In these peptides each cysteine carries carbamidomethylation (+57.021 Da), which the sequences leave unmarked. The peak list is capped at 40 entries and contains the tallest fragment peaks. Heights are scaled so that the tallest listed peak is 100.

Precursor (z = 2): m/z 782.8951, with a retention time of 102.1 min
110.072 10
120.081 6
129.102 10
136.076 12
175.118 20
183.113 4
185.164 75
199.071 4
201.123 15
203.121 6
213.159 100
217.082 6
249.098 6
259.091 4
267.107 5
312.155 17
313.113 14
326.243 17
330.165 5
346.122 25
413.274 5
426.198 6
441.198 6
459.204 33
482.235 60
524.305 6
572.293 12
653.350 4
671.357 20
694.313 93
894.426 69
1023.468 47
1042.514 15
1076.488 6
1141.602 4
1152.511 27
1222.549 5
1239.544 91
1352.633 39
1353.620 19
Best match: LVISEEISPDGSYR (firm, 99%)
Mods: none | Calculated mass: 1563.7781 Da | Protein: Deubiquitinase MYSM1 (MYSM1, Q5VVJ2) | Protein positions: 709-722 | Neutral mass: 1563.776 Da | Stretches of unproven order: L1-V2, I7-S8, P9-D10, G11-Y13
Annotation: Y immonium 136.076 | y1 175.118 | int(IS-H2O) 183.113 | a2 185.164 | int(SE-H2O) 199.071 | int(IS) 201.123 | b2 213.159 | int(SE) 217.082 | int(EE) 259.091 | int(ISE-H2O) 312.155 | b3 326.243 | int(ISE) 330.165 | int(SEE) 346.122 | b4 413.274 | int(ISEE) 459.204 | y4 482.235 | b5-H2O 524.305 | b6-H2O 653.350 | b6 671.357 | y6 694.313 | y8 894.426 | y9 1023.468 | y10 1152.511 | y11 1239.544 | y12 1352.633

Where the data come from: Sample origin: Homo sapiens. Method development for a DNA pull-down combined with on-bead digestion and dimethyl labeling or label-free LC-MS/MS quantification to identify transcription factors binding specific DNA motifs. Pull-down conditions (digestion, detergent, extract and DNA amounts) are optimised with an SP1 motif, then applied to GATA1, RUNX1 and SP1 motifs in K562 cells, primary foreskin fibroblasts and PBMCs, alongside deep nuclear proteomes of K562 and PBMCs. Fragmented using HCD.